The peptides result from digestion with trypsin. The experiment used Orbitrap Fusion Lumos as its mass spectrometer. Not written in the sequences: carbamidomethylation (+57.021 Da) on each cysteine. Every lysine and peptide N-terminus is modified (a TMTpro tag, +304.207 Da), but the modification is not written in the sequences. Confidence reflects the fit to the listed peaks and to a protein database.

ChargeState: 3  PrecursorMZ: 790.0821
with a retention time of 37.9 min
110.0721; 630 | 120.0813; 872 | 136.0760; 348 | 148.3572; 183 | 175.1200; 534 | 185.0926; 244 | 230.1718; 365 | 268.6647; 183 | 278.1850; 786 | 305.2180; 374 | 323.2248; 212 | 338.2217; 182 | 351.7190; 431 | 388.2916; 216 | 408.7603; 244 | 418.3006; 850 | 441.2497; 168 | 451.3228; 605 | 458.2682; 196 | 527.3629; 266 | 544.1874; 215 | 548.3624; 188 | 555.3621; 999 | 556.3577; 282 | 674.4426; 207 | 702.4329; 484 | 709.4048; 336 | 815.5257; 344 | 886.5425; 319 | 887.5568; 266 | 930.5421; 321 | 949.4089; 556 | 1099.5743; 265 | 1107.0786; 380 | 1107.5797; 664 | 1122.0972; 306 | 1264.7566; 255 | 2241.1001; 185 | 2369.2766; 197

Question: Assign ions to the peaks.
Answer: {"110.07": "imm. H", "120.08": "imm. F", "185.09": "int(PS)", "278.19": "b2 2+", "305.22": "intact tag", "351.72": "b3 2+", "418.30": "b1", "451.32": "y1", "527.36": "a2", "555.36": "b2", "674.44": "a3", "702.43": "b3", "709.40": "y3", "815.53": "b4", "886.54": "b5"}

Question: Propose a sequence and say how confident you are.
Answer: LHFLAPSEDDETEEK [0.99]

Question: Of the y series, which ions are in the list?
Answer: y1 and y3.

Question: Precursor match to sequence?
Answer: Error in ppm: +6.5 (calculated m/z 790.0770).

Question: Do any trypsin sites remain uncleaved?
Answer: Zero.

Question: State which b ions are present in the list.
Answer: b1, b2, b3, b4 and b5.